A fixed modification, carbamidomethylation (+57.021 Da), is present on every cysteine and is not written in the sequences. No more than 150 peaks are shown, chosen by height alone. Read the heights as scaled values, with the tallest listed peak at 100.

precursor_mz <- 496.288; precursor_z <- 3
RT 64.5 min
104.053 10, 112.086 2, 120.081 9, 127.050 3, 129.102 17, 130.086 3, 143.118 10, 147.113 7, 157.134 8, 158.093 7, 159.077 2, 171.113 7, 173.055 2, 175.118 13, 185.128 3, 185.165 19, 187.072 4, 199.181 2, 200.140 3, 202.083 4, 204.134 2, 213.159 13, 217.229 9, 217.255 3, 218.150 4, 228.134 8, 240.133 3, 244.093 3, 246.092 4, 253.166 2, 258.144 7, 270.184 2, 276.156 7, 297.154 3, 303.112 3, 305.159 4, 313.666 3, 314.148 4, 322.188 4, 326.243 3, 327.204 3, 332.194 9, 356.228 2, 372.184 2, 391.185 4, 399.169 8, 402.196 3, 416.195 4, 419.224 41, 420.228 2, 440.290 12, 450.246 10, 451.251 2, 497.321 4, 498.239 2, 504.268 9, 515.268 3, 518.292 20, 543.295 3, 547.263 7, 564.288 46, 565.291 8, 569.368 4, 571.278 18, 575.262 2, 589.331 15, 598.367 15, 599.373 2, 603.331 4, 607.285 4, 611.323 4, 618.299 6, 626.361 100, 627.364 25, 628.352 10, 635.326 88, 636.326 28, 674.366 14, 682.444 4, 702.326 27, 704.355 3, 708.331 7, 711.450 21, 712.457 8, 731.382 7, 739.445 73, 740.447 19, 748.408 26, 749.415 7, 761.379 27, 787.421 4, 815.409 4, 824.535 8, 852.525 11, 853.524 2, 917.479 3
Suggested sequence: IRAVGELLANQFR (high)
Mods: none | Elemental formula: C66H111N21O18 | Monoisotopic mass: 1485.8416 Da | Explained intensity: 57% | Bonds covered: 7 of 12 | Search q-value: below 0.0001 | Protein's organism: Streptococcus mutans
Ion assignments: 112.086 R-NH3 immonium | 120.081 F immonium | 157.134 int(LA-CO) | 158.093 y1-NH3 | 159.077 int(GE-CO) | 175.118 y1 | 185.128 int(LA) | 187.072 int(GE) | 228.134 int(AVG) | 253.166 b2-NH3 | 305.159 y2-NH3 | 314.148 int(ANQ) | 322.188 y2 | 450.246 y3 | 451.251 y3 13C | 547.263 y4-NH3 | 564.288 y4 | 565.291 y4 13C | 598.367 a6 | 599.373 a6 13C | 618.299 y5-NH3 | 626.361 b6 | 627.364 b6 13C | 635.326 y5 | 636.326 y5 13C | 711.450 a7 | 712.457 a7 13C | 731.382 y6-NH3 | 739.445 b7 | 740.447 b7 13C | 748.408 y6 | 749.415 y6 13C | 824.535 a8 | 852.525 b8 | 853.524 b8 13C
Looks chimeric with: AVRDEMIAVLDEK, 3+, precursor 496.93. Ions: 147.113 y1 | 171.113 b2 | 276.156 y2 | 391.185 y3 | 504.268 y4 | 603.331 y5 | 674.366 y6 | 702.326 b6 | 815.409 b7

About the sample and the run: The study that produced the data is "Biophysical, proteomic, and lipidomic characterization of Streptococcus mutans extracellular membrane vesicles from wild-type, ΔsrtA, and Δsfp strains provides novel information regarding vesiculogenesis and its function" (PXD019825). The sample under study is from Streptococcus mutans serotype C. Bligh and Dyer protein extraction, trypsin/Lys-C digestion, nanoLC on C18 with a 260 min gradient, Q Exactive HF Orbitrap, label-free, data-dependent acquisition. Sample details: material: cytoplasmic membrane; medium: Terleckyj defined medium; genotype: sfp deletion. Digested with trypsin. The spectra were recorded on Q Exactive HF.